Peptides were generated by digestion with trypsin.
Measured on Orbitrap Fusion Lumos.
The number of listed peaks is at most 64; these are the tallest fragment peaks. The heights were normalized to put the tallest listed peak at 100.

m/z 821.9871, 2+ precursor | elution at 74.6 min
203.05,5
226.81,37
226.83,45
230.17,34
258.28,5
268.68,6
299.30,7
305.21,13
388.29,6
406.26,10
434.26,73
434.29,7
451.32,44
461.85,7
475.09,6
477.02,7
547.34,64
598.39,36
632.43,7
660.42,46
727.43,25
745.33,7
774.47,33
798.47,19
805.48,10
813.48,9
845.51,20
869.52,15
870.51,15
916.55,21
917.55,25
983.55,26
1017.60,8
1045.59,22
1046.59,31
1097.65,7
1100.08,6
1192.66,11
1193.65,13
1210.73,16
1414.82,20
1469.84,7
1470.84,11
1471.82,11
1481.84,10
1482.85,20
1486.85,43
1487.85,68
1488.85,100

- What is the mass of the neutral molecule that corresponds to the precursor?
  1641.960 Da. Working: subtract the proton mass 1.00728 from the m/z, then multiply by 2.

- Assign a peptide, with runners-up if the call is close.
  [TMTpro]-ELINAAEFK[TMTpro]
Probability: 0.99

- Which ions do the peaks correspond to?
  305.21 (intact tag); 406.26 (a1); 434.26 (b1); 434.29 (y1-NH3); 451.32 (y1); 547.34 (b2); 598.39 (y2); 632.43 (a3); 660.42 (b3); 727.43 (y3); 774.47 (b4); 798.47 (y4); 813.48 (p-NH3++); 845.51 (b5); 869.52 (y5); 916.55 (b6); 983.55 (y6); 1017.60 (a7); 1045.59 (b7); 1192.66 (b8); 1193.65 (b8 M+1)

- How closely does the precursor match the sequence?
  The m/z calculates to 821.9866, so the error is +0.6 ppm.